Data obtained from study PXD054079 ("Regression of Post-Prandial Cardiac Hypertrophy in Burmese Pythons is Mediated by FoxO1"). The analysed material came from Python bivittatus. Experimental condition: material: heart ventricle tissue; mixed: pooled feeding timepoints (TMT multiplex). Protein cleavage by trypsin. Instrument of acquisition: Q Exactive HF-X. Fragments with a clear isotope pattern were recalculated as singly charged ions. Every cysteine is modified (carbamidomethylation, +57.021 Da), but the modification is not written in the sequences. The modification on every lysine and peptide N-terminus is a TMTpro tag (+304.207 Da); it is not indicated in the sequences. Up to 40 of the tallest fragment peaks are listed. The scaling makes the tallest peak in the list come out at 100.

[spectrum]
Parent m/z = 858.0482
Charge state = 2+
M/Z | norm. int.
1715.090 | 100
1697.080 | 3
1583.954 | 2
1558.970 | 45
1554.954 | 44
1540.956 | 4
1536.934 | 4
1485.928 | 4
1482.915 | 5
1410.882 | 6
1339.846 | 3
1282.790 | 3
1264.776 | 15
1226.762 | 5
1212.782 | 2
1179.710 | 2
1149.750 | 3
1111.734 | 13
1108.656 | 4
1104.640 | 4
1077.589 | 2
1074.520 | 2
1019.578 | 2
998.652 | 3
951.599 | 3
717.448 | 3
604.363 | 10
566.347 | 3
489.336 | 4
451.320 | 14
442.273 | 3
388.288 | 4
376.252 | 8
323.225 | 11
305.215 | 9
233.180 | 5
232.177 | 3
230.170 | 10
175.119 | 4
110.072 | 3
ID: AIDLKDK - very high, 99%
Mods: only the fixed ones
Molecular formula: C59[13C]21H138N12[15N]6O21
Monoisotopic mass: 1714.0811 Da
Mass error: +0.5 ppm
Explained intensity: 51%
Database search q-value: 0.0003
Source protein: 60 kDa heat shock protein, mitochondrial (HSPD1, A0A9F2RBB2)
Residues: 83-89
Observed mass: 1714.082 Da
Ion assignments: y(1) 451.320 | y(2) 566.347 | y(3) 998.652 | y(4) 1111.734 | y(5) 1226.762 | y(6) 1339.846 | b(1) 376.252 | b(2) 489.336 | b(3) 604.363 | b(4) 717.448 | b(5) 1149.750 | b(6) 1264.776 | prec 1715.090 | tag ion 305.215